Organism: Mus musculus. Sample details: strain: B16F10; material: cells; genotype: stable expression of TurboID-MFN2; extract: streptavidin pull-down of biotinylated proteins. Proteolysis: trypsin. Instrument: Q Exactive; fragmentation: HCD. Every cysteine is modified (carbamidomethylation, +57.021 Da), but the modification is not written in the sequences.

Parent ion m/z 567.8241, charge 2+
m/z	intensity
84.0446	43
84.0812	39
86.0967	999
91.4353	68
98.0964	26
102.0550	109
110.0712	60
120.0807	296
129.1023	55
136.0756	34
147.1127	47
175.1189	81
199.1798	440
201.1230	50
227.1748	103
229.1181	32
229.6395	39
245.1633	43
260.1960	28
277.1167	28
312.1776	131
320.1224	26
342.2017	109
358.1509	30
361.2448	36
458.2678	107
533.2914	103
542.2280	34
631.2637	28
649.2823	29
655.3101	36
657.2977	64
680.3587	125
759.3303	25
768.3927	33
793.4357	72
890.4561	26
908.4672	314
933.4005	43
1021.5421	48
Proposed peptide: LLDLFGDTLK (very strong, 99%)
Precursor mass error: +0.4 ppm; Share of listed intensity explained: 73%; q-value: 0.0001; Protein: Pericentrin (Pcnt, P48725); Observed mass: 1133.634 Da; Residues whose order the peaks leave open: G6-D7
Fragment ions:
84.0446	43	none
84.0812	39	immonium K-NH3
86.0967	999	immonium L/I
91.4353	68	none
98.0964	26	none
102.0550	109	none
110.0712	60	none
120.0807	296	immonium F
129.1023	55	y1-H2O
136.0756	34	none
147.1127	47	y1
175.1189	81	none
199.1798	440	a2
201.1230	50	internal LD-CO
227.1748	103	b2
229.1181	32	internal LD
229.6395	39	none
245.1633	43	none
260.1960	28	y2
277.1167	28	none
312.1776	131	none
320.1224	26	internal FGD
342.2017	109	b3
358.1509	30	none
361.2448	36	y3
458.2678	107	none
533.2914	103	y5
542.2280	34	none
631.2637	28	none
649.2823	29	none
655.3101	36	none
657.2977	64	none
680.3587	125	y6
759.3303	25	none
768.3927	33	none
793.4357	72	y7
890.4561	26	y8-H2O
908.4672	314	y8
933.4005	43	none
1021.5421	48	y9